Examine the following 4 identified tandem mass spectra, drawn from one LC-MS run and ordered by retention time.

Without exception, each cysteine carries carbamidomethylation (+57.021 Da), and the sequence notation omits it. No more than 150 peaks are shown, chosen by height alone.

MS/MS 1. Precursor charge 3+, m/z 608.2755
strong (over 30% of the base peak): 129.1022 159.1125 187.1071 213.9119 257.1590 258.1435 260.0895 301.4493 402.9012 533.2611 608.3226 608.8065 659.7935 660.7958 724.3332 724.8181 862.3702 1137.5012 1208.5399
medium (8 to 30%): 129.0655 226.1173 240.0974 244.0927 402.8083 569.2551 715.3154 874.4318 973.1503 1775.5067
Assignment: VSGDQQADTEMKEEQK, 90%
Modified residues: none; Share of listed intensity explained: 45%; Cleavages seen: 4 of 15; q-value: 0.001
Peak identities:
y1-H2O 129.1022
a2 159.1125
b2 187.1071
b3-H2O 226.1173
int DQ 244.0927
y2-H2O 257.1590
y2-NH3 258.1435
y9(2+) 569.2551
y11-H2O(2+) 659.7935
y15(2+) 862.3702
y9 1137.5012
y10 1208.5399

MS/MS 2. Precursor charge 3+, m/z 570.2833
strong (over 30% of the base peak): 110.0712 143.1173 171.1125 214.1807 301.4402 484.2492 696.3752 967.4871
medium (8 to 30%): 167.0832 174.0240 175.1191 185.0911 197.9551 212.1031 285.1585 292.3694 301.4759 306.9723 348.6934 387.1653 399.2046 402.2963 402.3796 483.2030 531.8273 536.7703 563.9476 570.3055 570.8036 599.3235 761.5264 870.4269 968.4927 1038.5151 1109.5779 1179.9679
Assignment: AVNPSMAAPSSPSLSHR, 99%
Modified residues: none; Share of listed intensity explained: 64%; Cleavages seen: 10 of 16; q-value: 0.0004
Peak identities:
immonium H 110.0712
a2 143.1173
b2 171.1125
y1 175.1191
int PS 185.0911
int NP 212.1031
b3 285.1585
y6(2+) 348.6934
int PSMA 387.1653
y3 399.2046
y9(2+) 484.2492
y5 599.3235
y6 696.3752
y8 870.4269
y9 967.4871
y9 iso1 968.4927
y10 1038.5151
y11 1109.5779

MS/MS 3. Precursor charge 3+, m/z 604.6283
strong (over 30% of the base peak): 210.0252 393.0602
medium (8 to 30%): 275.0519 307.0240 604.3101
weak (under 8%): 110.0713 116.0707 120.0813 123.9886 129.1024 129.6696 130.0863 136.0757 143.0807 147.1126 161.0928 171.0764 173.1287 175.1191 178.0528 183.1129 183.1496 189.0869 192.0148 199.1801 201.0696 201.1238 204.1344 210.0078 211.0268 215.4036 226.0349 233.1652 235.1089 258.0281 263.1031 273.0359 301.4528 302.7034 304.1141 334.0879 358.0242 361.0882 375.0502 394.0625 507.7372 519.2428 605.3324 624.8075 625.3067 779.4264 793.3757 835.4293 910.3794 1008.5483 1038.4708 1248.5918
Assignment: STDFIPIKEDFDQEK, 90%
Modified residues: none; Share of listed intensity explained: 12%; Cleavages seen: 7 of 14; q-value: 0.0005
Peak identities:
immonium F 120.0813
y1-H2O 129.1024
y1-NH3 130.0863
y1 147.1126
a2 161.0928
b2-H2O 171.0764
b2 189.0869
b3 304.1141
y4 519.2428
y10(2+) 624.8075
y10(2+) iso1 625.3067
y7 910.3794
y8 1038.4708

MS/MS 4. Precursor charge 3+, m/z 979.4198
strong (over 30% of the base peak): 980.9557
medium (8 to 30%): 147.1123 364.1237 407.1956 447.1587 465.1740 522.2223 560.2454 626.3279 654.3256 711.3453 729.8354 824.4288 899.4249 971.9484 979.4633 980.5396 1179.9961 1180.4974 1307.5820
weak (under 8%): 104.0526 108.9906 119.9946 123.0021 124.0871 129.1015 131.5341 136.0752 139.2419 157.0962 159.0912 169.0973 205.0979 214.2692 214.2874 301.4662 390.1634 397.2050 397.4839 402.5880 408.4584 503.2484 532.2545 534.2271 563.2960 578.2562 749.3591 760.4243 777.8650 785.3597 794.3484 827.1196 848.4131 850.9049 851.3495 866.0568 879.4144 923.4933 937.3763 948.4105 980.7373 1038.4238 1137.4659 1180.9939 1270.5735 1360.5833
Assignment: [Gln->pyro-Glu]-QDHTLPAVETCPEDHEMDVGESPGFR, 90%
Modified residues: cyclisation to pyroglutamate on the N-terminus; Share of listed intensity explained: 23%; Cleavages seen: 8 of 25; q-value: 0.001
Peak identities:
immonium M 104.0526
b3 364.1237
int PAVE 397.2050
b4-H2O 447.1587
b4 465.1740
b5-H2O 560.2454
y5 563.2960
b5 578.2562
y7 749.3591
y8 848.4131
y15(2+) 851.3495
y21(2+) 1179.9961
y21(2+) iso1 1180.4974
y21(2+) iso2 1180.9939
y12 1360.5833

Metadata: The sample was obtained from Sus scrofa domesticus. The proteins were cleaved with trypsin. Run on Q Exactive HF, fragmented with HCD.